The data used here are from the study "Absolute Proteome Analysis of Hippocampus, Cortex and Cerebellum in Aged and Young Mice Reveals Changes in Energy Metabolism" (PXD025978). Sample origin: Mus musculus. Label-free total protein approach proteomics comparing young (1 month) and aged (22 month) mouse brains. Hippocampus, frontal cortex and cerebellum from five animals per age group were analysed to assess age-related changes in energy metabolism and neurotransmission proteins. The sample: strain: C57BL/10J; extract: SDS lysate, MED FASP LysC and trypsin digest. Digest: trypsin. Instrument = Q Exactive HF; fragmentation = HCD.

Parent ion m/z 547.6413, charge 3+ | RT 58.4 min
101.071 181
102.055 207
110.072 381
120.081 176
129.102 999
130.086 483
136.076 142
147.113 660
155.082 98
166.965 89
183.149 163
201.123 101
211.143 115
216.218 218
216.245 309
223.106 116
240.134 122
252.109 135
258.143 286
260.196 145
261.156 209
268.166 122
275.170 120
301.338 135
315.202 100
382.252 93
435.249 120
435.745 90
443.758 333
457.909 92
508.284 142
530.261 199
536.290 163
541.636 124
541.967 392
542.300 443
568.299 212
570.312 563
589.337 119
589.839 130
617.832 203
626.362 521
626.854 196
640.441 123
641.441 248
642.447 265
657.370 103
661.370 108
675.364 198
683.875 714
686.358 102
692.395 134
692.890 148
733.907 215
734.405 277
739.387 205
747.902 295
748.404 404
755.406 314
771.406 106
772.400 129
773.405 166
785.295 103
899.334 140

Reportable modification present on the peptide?
No reportable modification.

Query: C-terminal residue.
Lysine [K].

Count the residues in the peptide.
Residue count: 13.

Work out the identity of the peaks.
mz,ion
101.071,a1
102.055,imm. E
129.102,y1-H2O
130.086,y1-NH3
147.113,y1
258.143,y2-NH3
275.170,y2
435.249,y7-NH3^2+
443.758,y7^2+
508.284,y8^2+
541.636,precursor-H2O^3+
541.967,precursor-NH3^3+
542.300,precursor-NH3^3+ iso1
570.312,b9^2+
626.362,b5
626.854,b10^2+
675.364,b11-NH3^2+
683.875,b11^2+
739.387,b12-NH3^2+
747.902,b12^2+
748.404,b12^2+ iso1
755.406,b6

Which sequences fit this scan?
QRIIDEIRDLNQK
Match confidence: near certain, 99%

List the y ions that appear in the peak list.
y1, y2, y7 and y8.

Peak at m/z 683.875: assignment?
Peak at m/z 683.875, assigned b11^2+: the first 11 residues (QRIIDEIRDLN), charge 2+.

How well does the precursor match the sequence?
The calculated value is m/z 547.6408, and the resulting error is +0.9 ppm.

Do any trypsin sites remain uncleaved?
Cleavage did not occur after R2 and R8; the total is 2.